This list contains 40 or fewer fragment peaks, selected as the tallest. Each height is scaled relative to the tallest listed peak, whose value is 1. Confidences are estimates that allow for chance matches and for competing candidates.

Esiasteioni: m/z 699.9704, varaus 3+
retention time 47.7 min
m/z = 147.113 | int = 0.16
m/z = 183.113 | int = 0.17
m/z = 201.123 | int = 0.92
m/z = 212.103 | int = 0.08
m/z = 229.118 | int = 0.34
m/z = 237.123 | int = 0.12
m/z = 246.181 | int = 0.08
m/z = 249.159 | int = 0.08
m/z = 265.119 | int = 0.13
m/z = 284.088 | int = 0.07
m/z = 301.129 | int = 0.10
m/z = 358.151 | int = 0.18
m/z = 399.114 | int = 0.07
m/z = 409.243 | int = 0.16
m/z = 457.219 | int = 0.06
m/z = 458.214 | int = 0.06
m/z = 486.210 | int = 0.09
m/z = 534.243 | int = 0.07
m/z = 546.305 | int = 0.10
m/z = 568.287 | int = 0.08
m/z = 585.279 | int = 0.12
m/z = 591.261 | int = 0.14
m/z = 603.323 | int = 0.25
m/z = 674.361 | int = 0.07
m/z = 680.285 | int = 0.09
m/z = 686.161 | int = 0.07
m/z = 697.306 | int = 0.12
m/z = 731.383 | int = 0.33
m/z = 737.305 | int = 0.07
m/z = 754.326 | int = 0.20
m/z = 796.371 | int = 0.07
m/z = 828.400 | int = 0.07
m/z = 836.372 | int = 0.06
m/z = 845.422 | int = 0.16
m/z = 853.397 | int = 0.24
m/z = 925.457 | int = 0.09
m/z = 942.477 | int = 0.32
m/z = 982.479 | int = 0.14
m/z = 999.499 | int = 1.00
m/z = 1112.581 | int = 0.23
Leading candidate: VEGDDCCTYIGPNGAGHYVK (prob. 99%)
Modified residues: none; Formula: C89H132N24O31S2; Calculated monoisotopic mass: 2096.8932 Da; Precursor mass error: -1.8 ppm; Intensity explained: 74%; Cleavages seen: 12 of 19; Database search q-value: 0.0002; Protein: 6-phosphogluconate dehydrogenase, decarboxylating (gnd, A0A0B6AER6); Organism: Priestia megaterium
Ions assigned: 147.113 = y1; 201.123 = a2; 212.103 = int. PN; 229.118 = b2; 237.123 = int. TY-CO; 246.181 = y2; 265.119 = int. TY; 301.129 = int. HY; 358.151 = int. GHY; 409.243 = y3; 457.219 = int. GHYV; 534.243 = int. PNGAGH; 546.305 = y4; 603.323 = y5; 674.361 = y6; 731.383 = y7; 828.400 = y8-NH3; 845.422 = y8; 925.457 = y9-NH3; 942.477 = y9; 982.479 = y10-NH3; 999.499 = y10; 1112.581 = y11

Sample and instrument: This one is from Priestia megaterium NBRC 15308 = ATCC 14581. Experimental condition: strain: NBRC 15308 (ATCC 14581). The enzyme used for digestion was trypsin. Acquisition instrument: Q Exactive.